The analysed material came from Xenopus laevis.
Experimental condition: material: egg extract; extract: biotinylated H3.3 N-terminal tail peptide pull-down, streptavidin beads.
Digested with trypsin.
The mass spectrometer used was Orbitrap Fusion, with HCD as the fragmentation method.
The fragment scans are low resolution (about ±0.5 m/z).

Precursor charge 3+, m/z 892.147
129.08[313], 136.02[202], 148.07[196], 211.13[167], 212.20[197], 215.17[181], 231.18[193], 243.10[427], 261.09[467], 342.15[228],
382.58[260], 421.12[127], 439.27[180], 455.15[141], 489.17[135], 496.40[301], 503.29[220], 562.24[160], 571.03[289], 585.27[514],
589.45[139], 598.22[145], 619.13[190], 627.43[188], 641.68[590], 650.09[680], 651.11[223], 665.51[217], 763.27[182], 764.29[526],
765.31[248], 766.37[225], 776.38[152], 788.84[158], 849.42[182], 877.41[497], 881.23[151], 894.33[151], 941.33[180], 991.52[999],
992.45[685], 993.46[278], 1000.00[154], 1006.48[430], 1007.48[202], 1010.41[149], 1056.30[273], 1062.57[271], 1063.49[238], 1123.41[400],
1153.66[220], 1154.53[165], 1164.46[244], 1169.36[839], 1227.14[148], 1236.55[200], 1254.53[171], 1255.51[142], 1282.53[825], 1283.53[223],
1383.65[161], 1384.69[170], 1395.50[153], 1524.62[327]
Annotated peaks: 503.29 is y5, 650.09 is y6, 763.27 is y7, 894.33 is y8, 991.52 is y9, 496.40 is y9^2, 1062.57 is y10, 342.15 is b3, 455.15 is b4, 764.29 is b7, 877.41 is b8, 439.27 is b8^2, 1006.48 is b9, 1153.66 is b10, 1254.53 is b11, 1383.65 is b12, 129.08 is y1-18, 243.10 is y2-17, 849.42 is a8, 382.58 is b7^2 or y7^2, 651.11 is y6 isotope, 765.31 is b7 isotope, 992.45 is y9 isotope, 1007.48 is b9 isotope, 1154.53 is b10 isotope, 1255.51 is b11 isotope, 1384.69 is b12 isotope
Best hit: ANRLPLVIEFTEQTAPMIFGGEIK
Estimated probability: 99%
Modifications: none; Intensity explained: 47%; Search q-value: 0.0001; Precursor neutral mass: 2673.419 Da